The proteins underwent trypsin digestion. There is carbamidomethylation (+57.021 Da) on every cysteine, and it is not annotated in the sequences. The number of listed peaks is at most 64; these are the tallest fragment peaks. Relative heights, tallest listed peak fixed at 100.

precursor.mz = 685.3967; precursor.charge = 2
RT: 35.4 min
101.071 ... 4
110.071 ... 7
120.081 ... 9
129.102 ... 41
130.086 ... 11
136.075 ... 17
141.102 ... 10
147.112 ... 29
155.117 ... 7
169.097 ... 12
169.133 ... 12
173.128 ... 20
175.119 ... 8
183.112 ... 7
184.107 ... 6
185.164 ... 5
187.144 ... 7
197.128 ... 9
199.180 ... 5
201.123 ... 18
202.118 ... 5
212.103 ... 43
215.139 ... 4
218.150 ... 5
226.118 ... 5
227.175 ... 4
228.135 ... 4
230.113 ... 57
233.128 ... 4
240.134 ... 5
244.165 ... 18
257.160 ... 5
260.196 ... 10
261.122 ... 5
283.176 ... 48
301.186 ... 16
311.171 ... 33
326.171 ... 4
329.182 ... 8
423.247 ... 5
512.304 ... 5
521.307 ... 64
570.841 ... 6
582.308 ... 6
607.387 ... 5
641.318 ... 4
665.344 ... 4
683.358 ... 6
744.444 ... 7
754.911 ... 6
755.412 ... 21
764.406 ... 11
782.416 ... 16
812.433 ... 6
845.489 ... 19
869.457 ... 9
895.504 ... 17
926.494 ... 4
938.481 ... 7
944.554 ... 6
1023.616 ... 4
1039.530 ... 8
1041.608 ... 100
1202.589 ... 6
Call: AGTVPVTHFTVIK
Certainty: confident
Chemical formula: C64H104N16O17; Calculated mass: 1368.7765 Da; Matched intensity: 63%; Backbone bonds with an ion: 7 of 12; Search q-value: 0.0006; Order taken from the database: A1-T3, H8-V11
Ion assignments: a2 101.071 | H immonium 110.071 | F immonium 120.081 | y1-H2O 129.102 | y1-NH3 130.086 | y1 147.112 | internal-VP-CO 169.133 | internal-TV-CO 173.128 | internal-TV-H2O 183.112 | internal-VP 197.128 | internal-TV 201.123 | a3 202.118 | b3-H2O 212.103 | b3 230.113 | y2 260.196 | a4 301.186 | b4-H2O 311.171 | b4 329.182 | y7 2+ 423.247 | y9-H2O 2+ 512.304 | y9 2+ 521.307 | y10 2+ 570.841 | y6 744.444 | y7 845.489 | y8 944.554 | y9 1041.608